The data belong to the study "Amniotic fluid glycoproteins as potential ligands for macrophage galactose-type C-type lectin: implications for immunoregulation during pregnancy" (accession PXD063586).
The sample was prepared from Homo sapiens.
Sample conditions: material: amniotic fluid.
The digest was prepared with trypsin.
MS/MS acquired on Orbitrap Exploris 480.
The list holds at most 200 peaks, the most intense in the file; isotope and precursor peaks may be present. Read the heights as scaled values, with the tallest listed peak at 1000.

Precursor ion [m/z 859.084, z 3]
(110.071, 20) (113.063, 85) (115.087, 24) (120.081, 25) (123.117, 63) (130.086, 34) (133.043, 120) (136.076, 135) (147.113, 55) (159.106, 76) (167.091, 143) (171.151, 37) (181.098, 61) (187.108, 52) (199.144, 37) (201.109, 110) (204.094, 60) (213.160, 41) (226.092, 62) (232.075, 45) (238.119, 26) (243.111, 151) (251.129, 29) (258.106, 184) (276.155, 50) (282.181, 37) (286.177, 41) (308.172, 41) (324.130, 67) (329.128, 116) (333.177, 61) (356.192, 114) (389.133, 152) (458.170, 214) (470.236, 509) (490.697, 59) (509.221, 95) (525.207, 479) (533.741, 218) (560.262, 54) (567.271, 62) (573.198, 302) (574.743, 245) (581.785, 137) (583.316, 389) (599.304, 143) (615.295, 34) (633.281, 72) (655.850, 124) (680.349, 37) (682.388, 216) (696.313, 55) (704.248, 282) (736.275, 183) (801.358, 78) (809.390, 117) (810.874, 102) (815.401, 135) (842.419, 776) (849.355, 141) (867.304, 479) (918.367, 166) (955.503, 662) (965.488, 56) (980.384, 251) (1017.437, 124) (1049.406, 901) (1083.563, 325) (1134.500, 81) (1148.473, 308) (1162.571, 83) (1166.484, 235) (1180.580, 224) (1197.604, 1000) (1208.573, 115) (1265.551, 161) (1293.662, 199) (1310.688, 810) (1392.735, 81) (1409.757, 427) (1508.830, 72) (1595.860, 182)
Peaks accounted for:
Imm-H 110.071
y1-NH3 130.086
Imm-C(cam) 133.043
Imm-Y 136.076
y1 147.113
int(VV-CO) 171.151
int(SV) 187.108
int(VV) 199.144
a2 201.109
int(VL) 213.160
int(C(cam)A) 232.075
int(NQ) 243.111
y2 276.155
int(SVV) 286.177
int(LH(cam)) 308.172
int(H(cam)E) 324.130
int(PC(cam)A) 329.128
int(LNQ) 356.192
b3 389.133
int(PC(cam)AE) 458.170
y3 470.236
int(C(cam)VLH(cam)) 567.271
int(PC(cam)AED) 573.198
y4 583.316
y9²⁺ 599.304
y10²⁺ 655.850
y5 682.388
y20³⁺ 815.401
y6 842.419
b7 867.304
y7 955.503
b8 980.384
b9-H2O 1049.406
y8 1083.563
b10-H2O 1148.473
b10 1166.484
y9-NH3 1180.580
y9 1197.604
b11 1265.551
y10-NH3 1293.662
y10 1310.688
y11-NH3 1392.735
y11 1409.757
y12 1508.830
y13 1595.860
Candidate: MPC(cam)AEDYLSVVLNQLC(cam)VLH(cam)EK
Confidence: 0.65
Other possibilities: MPC(cam)AEDYLSVVLNQLC(cam)VLHE(cam)K (0.20); something else (0.15)
Measured neutral mass: 2574.230 Da